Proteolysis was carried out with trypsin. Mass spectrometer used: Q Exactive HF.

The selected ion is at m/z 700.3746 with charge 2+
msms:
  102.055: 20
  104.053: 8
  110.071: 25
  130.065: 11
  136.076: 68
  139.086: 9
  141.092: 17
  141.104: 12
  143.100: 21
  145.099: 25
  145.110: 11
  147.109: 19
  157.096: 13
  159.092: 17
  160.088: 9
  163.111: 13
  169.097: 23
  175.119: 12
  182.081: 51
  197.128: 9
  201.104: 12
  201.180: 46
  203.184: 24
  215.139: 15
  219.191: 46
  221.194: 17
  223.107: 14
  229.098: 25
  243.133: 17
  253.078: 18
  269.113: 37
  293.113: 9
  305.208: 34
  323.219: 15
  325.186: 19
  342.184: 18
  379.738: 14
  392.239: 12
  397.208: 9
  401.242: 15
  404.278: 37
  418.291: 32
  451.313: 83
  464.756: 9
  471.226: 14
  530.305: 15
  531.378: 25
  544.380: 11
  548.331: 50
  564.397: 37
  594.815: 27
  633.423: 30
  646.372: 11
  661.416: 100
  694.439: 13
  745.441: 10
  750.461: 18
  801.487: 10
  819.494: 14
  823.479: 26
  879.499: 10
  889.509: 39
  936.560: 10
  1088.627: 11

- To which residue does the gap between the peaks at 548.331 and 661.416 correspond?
  For a gap of 113.085, the match is leucine or isoleucine (L/I), with residue mass 113.084.

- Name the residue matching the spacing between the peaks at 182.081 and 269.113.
  gap=87.032; residue=serine (S); residue mass=87.032

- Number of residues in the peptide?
  It contains 10 residues.

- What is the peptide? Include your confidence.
    (itraq8)-VSGIPMLESY: 99%

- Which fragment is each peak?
  661.42 = b(4), 136.08 = Imm-Y, 182.08 = y(1), 548.33 = b(3), 889.51 = b(6), 269.11 = y(2), 404.28 = b(1), 633.42 = a(4), 102.06 = Imm-E, 342.18 = int IPM, 471.23 = int PMLE, 104.05 = Imm-M

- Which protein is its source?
  Uncharacterized protein (C7M84_023318, A0A3R7PV47), residues 233 to 242.

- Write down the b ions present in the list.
  b1, b3, b4 and b6.

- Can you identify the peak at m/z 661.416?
  The ion b(4) gives the peak at m/z 661.416; it corresponds to the first 4 residues (VSGI), charge 1+.

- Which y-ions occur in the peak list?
  y1 and y2.